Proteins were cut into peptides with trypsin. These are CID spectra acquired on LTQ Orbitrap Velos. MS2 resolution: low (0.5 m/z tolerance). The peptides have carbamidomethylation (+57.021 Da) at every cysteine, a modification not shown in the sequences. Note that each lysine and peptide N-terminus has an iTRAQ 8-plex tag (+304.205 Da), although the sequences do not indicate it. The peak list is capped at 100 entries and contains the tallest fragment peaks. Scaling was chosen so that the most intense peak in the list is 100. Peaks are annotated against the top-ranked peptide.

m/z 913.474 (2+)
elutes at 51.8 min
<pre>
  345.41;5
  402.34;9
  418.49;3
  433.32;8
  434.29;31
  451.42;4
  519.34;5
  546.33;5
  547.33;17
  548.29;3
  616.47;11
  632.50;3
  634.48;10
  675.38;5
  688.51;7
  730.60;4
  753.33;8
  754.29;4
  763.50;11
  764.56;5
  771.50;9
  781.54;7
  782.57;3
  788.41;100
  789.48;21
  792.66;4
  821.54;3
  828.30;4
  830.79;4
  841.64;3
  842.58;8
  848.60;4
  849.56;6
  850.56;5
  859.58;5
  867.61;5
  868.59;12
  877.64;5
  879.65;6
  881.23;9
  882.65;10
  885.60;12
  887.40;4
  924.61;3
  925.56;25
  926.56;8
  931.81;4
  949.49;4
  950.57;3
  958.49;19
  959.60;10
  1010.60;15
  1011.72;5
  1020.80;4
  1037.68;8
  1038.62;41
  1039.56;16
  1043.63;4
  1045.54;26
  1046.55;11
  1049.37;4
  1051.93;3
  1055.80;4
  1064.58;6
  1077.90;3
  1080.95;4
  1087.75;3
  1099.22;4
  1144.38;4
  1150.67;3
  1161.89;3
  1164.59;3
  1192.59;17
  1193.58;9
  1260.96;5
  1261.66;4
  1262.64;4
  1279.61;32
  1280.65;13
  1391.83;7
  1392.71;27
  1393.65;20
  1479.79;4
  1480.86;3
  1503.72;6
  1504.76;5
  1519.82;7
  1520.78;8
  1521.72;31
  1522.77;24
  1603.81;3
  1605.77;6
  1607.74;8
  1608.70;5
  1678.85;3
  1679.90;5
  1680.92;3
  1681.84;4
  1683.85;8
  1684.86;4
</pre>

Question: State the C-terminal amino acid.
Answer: Arginine, R.

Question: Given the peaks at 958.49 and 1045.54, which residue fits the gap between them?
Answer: Delta = 87.05; match: serine (S) (residue mass 87.03).

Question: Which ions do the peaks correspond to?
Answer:
345.41: y3
402.34: y4
788.41: y7
958.49: y9
1045.54: y10
1192.59: y11
1279.61: y12
1392.71: y13
434.29: b1
547.33: b2
634.48: b3
781.54: b4
868.59: b5
925.56: b6
1038.62: b7
1261.66: y12-H2O
616.47: b3-H2O
763.50: b4-H2O
1520.78: b12-H2O
519.34: a2
1010.60: a7
548.29: b2 isotope
764.56: b4-H2O isotope
782.57: b4 isotope
789.48: y7 isotope
926.56: b6 isotope
959.60: y9 isotope
1039.56: b7 isotope
1046.55: y10 isotope
1193.58: y11 isotope
1280.65: y12 isotope
1393.65: y13 isotope

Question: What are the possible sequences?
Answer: ELSFSGIPCEGGLR
Confidence: firm, 99%

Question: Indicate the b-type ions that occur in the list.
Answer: b1, b2, b3, b4, b5, b6 and b7.